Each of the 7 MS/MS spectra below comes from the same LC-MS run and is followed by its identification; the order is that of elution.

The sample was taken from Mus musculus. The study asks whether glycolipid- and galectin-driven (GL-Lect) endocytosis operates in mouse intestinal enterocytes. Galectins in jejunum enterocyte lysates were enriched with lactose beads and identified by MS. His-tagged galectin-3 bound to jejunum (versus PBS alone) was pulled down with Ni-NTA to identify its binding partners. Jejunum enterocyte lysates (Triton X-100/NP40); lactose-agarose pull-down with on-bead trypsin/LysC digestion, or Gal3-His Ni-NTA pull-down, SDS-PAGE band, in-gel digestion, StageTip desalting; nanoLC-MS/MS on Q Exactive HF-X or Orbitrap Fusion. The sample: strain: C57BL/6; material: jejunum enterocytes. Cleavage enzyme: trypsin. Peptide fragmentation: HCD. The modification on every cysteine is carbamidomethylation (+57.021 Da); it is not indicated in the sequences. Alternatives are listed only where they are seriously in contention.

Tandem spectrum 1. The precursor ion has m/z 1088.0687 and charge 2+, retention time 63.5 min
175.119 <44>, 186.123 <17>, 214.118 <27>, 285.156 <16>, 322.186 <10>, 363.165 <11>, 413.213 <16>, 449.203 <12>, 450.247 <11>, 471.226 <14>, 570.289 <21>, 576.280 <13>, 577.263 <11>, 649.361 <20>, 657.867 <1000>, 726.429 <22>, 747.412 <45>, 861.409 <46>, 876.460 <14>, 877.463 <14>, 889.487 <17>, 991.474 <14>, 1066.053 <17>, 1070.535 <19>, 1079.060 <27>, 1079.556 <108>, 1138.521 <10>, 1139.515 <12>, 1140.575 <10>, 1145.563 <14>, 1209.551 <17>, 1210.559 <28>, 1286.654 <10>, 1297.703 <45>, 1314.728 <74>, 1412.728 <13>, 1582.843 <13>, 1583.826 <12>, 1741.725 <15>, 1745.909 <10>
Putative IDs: {"NVAQYGLDPATRYPNLNLR": 0.90}
Cleavages seen: 8 of 18 | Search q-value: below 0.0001 | Organism: Mus musculus
Fragment assignments: 175.119 -> y1, 186.123 -> a2, 214.118 -> b2, 285.156 -> b3, 363.165 -> internal-AQY, 413.213 -> b4, 449.203 -> internal-YGLD, 576.280 -> b5, 649.361 -> y11-NH3^2, 657.867 -> y11^2, 726.429 -> y6, 861.409 -> b8, 889.487 -> y7, 1079.060 -> p-H2O^2, 1079.556 -> p-NH3^2, 1286.654 -> b12, 1297.703 -> y11-NH3, 1314.728 -> y11, 1412.728 -> y12-NH3, 1582.843 -> y14-NH3, 1745.909 -> y15-NH3

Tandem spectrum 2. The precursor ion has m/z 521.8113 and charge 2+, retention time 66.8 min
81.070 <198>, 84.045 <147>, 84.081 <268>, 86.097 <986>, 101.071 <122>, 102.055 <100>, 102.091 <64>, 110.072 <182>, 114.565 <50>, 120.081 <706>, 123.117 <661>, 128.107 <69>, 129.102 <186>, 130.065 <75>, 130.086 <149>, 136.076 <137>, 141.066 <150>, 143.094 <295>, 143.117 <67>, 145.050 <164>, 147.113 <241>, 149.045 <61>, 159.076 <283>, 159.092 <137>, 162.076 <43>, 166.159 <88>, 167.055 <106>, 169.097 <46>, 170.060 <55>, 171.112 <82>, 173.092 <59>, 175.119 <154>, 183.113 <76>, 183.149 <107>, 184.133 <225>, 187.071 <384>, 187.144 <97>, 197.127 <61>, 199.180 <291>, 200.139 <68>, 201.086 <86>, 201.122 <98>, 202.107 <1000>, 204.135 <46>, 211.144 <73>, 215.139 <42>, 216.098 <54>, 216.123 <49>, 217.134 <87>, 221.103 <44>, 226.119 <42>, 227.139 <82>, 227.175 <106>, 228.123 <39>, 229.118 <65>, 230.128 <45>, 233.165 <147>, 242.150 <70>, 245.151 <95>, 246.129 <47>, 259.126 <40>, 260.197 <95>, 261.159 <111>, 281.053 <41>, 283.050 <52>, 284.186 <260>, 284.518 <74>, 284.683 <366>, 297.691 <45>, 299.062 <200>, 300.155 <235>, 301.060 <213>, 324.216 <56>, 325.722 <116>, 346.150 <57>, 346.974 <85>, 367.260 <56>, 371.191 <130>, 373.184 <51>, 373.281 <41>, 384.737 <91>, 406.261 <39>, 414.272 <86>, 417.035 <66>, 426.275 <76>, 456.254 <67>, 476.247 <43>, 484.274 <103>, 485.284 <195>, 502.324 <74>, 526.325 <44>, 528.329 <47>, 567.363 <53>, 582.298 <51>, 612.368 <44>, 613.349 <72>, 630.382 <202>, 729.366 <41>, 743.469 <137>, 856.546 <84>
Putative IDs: {"GELIQELIK": 0.99}
Cleavages seen: 7 of 8 | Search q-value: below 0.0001 | Organism: Mus musculus
Fragment assignments: 84.045 -> imm E-H2O, 84.081 -> imm K-NH3, 86.097 -> imm L/I, 101.071 -> imm Q, 102.055 -> imm E, 129.102 -> y1-H2O, 130.086 -> y1-NH3, 147.113 -> y1, 159.076 -> a2, 187.071 -> b2, 260.197 -> y2, 300.155 -> b3, 371.191 -> internal-IQE, 373.281 -> y3, 484.274 -> internal-ELIQ, 502.324 -> y4, 612.368 -> y5-H2O, 613.349 -> y5-NH3, 630.382 -> y5, 743.469 -> y6, 856.546 -> y7

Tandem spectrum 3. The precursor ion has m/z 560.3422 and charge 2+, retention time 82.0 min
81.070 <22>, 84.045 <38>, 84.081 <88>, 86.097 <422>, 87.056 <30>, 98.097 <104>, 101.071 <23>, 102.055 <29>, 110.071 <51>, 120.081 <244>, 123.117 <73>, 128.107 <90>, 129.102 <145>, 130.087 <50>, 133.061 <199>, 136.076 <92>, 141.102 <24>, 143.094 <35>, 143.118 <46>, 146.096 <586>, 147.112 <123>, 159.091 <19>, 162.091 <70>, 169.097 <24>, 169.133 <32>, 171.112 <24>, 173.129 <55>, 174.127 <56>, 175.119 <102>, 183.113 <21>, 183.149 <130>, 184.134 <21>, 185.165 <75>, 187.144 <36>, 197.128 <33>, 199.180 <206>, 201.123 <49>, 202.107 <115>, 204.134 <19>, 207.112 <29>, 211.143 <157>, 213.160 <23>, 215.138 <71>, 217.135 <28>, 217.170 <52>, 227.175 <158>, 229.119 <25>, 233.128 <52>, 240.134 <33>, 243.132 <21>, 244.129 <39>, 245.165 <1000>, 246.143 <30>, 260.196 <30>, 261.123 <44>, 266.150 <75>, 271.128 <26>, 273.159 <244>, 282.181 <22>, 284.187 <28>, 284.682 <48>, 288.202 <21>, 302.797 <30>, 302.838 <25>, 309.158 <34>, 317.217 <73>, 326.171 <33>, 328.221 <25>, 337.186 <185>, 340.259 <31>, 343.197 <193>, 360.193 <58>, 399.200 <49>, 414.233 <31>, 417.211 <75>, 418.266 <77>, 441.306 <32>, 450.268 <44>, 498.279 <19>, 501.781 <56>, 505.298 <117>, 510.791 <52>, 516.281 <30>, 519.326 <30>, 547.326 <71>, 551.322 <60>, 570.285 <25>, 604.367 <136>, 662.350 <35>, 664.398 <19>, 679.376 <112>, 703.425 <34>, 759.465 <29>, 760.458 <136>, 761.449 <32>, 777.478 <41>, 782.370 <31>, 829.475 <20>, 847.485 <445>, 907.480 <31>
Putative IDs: {"LILTPPAAPLN": 0.99}
Cleavages seen: 7 of 10 | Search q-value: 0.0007 | Organism: Mus musculus
Fragment assignments: 86.097 -> imm L/I, 87.056 -> imm N, 133.061 -> y1, 199.180 -> a2, 227.175 -> b2, 229.119 -> y2-NH3, 246.143 -> y2, 326.171 -> y3-NH3, 340.259 -> b3, 343.197 -> y3, 414.233 -> y4, 441.306 -> b4, 662.350 -> y7-NH3, 679.376 -> y7, 777.478 -> b8

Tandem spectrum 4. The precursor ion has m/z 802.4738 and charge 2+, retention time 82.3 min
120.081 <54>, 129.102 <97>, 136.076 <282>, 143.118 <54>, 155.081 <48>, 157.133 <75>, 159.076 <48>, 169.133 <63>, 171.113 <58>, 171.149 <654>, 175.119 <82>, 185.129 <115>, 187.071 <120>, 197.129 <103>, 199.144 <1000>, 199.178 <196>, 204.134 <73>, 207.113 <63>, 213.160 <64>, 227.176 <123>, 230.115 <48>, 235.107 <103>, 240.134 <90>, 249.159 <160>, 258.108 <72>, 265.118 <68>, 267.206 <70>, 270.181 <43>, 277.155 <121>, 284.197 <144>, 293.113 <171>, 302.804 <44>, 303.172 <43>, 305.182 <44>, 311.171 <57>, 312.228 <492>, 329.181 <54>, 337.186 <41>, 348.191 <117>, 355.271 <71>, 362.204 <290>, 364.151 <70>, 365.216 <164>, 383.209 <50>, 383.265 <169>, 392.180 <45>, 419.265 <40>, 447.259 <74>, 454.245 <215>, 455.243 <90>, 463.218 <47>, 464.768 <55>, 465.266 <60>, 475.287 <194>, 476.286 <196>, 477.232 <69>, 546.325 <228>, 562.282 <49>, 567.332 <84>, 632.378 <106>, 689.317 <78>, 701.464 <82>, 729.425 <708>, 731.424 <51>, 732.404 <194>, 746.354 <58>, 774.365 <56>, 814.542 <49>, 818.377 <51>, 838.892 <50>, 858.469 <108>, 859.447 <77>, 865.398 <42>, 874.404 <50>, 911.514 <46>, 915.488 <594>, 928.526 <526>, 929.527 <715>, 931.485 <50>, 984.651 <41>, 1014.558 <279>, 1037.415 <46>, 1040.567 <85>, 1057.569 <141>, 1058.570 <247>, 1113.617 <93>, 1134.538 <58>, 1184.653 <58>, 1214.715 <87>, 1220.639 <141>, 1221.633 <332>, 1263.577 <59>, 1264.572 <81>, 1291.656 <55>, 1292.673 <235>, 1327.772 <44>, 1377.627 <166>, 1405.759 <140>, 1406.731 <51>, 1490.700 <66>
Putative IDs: {"IYIDDGLISLVVRK": 0.90}
Cleavages seen: 6 of 13 | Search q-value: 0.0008 | Organism: Mus musculus
Fragment assignments: 129.102 -> y1-H2O, 136.076 -> imm Y, 249.159 -> a2, 277.155 -> b2, 701.464 -> y6, 729.425 -> b13^2, 814.542 -> y7, 984.651 -> y9, 1184.653 -> b11-H2O, 1214.715 -> y11, 1327.772 -> y12

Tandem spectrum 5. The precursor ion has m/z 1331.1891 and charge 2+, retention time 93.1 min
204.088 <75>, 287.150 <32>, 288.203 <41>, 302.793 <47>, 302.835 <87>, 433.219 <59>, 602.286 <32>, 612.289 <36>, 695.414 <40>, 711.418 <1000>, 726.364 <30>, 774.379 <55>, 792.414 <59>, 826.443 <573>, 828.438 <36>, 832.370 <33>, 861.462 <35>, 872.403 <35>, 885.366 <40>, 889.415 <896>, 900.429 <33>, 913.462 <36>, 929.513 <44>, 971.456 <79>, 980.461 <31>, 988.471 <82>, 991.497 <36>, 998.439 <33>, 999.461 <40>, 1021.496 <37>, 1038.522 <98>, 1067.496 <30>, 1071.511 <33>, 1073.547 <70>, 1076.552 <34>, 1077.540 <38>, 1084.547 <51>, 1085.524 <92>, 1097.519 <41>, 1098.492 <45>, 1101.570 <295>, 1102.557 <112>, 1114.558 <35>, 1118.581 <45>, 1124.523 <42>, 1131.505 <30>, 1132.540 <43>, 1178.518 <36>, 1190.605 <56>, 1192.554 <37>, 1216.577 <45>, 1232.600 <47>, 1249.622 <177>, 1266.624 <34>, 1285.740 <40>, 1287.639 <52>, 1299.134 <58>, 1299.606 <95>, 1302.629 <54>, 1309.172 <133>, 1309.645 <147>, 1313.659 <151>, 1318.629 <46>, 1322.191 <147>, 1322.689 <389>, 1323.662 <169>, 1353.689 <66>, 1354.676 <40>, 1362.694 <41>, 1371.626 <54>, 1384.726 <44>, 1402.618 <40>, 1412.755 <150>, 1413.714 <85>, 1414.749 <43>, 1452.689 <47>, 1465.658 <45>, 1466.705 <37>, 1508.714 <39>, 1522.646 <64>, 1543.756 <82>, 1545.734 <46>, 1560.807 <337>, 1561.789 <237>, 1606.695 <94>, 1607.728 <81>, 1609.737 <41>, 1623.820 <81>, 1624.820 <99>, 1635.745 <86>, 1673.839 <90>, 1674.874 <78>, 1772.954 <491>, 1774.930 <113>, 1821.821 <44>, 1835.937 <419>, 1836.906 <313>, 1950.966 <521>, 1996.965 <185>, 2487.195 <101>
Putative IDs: {"FRENVQDVLPTLPNPDDYFLLR": 0.99}
Cleavages seen: 11 of 21 | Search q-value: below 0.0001 | Organism: Mus musculus
Fragment assignments: 287.150 -> b2-NH3, 288.203 -> y2, 433.219 -> b3, 711.418 -> y5, 774.379 -> b6, 826.443 -> y6, 828.438 -> y14-H2O^2, 872.403 -> b7-NH3, 889.415 -> b7, 971.456 -> b8-NH3, 988.471 -> b8, 1021.496 -> y8-NH3, 1038.522 -> y8, 1084.547 -> b9-NH3, 1101.570 -> b9, 1232.600 -> y10-NH3, 1249.622 -> y10, 1322.191 -> p-H2O^2, 1322.689 -> p-NH3^2, 1362.694 -> y11, 1412.755 -> b12, 1543.756 -> y13-NH3, 1560.807 -> y13, 1772.954 -> y15, 1835.937 -> b16, 1950.966 -> b17

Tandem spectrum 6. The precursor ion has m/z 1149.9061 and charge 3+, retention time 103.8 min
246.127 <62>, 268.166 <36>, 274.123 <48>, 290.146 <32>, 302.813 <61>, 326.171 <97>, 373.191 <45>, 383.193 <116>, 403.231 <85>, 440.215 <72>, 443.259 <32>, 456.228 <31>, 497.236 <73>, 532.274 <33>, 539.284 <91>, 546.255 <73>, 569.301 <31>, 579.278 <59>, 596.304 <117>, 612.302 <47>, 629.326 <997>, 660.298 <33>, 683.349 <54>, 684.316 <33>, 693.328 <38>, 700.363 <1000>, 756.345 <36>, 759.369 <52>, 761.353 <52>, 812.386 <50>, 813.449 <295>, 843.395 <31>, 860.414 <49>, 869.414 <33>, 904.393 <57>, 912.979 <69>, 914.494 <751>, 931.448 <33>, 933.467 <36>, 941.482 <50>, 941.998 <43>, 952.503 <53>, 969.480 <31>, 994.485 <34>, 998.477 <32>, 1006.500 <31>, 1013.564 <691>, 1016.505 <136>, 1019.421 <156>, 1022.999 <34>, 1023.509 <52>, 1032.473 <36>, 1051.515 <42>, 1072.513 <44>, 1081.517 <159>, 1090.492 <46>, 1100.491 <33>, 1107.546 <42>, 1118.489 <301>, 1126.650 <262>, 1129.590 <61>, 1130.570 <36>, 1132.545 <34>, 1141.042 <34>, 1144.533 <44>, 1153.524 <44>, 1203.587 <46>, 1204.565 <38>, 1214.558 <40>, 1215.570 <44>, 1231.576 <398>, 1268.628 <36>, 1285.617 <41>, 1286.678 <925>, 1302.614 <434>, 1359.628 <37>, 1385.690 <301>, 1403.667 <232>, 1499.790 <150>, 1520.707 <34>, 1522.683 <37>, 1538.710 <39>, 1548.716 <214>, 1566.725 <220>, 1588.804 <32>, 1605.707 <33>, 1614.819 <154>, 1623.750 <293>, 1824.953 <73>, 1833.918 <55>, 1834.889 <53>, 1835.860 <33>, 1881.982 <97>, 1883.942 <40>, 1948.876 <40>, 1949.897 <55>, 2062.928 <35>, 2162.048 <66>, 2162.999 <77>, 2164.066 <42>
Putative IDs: {"SFEANAFHDVLATYGPLDNVCIVTLAPELDR": 0.99}
Cleavages seen: 20 of 30 | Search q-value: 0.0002 | Organism: Mus musculus
Fragment assignments: 246.127 -> internal-CI-CO, 268.166 -> internal-GPL, 274.123 -> internal-CI, 290.146 -> y2, 326.171 -> internal-PLD, 373.191 -> internal-VCI, 383.193 -> internal-GPLD, 403.231 -> y3, 440.215 -> internal-PLDN, 532.274 -> y4, 539.284 -> internal-PLDNV, 612.302 -> y5-NH3, 629.326 -> y5, 693.328 -> b13-H2O^2, 700.363 -> y6, 812.386 -> b15^2, 813.449 -> y7, 904.393 -> b8, 912.979 -> y16^2, 914.494 -> y8, 941.482 -> y17^2, 1013.564 -> y9, 1019.421 -> b9, 1072.513 -> b20-H2O^2, 1081.517 -> b20^2, 1090.492 -> a10, 1100.491 -> b10-H2O, 1118.489 -> b10, 1126.650 -> y10, 1203.587 -> a11, 1214.558 -> b11-NH3, 1215.570 -> b11-NH3 13C, 1231.576 -> b11, 1286.678 -> y11, 1302.614 -> b12, 1403.667 -> b13, 1499.790 -> y13, 1548.716 -> b14-H2O, 1566.725 -> b14, 1614.819 -> y14, 1623.750 -> b15, 1824.953 -> y16, 1881.982 -> y17

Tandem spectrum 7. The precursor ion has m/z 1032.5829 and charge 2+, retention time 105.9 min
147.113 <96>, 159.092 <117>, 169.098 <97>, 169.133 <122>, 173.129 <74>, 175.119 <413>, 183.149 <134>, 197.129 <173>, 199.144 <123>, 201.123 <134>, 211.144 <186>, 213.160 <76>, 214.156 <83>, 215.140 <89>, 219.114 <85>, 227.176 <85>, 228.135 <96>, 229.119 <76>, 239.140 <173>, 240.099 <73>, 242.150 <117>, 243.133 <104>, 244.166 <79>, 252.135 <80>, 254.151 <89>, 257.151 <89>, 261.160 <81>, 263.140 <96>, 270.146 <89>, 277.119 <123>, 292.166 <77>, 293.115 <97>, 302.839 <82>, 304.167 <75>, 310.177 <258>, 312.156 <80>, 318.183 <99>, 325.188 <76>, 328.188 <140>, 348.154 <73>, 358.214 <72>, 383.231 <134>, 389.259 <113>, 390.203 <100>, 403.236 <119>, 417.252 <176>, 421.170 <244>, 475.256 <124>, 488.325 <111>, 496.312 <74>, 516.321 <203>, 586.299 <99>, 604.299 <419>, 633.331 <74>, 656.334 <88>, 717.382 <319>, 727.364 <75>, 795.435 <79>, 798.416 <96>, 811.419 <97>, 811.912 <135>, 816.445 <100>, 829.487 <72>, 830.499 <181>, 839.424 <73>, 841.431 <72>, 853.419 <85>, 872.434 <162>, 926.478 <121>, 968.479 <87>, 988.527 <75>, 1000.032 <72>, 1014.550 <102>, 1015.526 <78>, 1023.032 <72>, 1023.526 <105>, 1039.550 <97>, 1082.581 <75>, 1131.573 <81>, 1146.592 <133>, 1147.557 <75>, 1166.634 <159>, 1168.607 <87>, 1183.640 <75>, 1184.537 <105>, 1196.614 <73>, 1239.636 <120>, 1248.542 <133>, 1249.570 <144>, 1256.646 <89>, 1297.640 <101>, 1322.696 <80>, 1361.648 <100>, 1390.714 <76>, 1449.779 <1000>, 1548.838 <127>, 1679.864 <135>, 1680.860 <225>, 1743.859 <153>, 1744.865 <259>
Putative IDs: {"VVLGFVPLAEIMGYSTVLR": 0.99}
Cleavages seen: 10 of 18 | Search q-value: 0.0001 | Organism: Mus musculus
Fragment assignments: 175.119 -> y1, 199.144 -> b2, 488.325 -> y4, 516.321 -> b5, 795.435 -> y7, 926.478 -> y8, 1039.550 -> y9, 1168.607 -> y10, 1239.636 -> y11, 1449.779 -> y13, 1548.838 -> y14